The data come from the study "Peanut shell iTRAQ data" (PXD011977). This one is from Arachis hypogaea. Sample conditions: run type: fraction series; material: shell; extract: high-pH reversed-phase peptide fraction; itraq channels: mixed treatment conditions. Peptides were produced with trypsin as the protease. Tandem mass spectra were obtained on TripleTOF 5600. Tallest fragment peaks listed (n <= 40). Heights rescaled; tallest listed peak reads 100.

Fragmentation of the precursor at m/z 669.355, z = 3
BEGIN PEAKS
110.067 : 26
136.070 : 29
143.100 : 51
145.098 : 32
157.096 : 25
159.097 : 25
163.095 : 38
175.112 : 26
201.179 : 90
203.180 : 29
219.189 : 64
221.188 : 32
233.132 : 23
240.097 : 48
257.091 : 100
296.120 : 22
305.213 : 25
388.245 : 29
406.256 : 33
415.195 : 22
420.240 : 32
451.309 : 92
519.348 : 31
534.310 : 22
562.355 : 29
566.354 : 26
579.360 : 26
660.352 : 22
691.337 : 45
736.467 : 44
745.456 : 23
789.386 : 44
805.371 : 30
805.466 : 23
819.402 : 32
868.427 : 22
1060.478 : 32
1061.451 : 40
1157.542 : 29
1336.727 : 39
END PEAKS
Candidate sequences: {"(+304.21)-SSNSSTSSDLGIDK(+304.21)": 0.90}
Mods: an iTRAQ 8-plex tag on the N-terminus and an iTRAQ 8-plex tag on K14
Share of listed intensity explained: 13%
Organism: Arachis hypogaea
Order not fixed by the main ion series: S1-T6, S7-D9, L10-I12
Peak identities: 451.31 -> y_1, 566.35 -> y_2, 868.43 -> b_6, 1157.54 -> b_9, 305.21 -> cleaved tag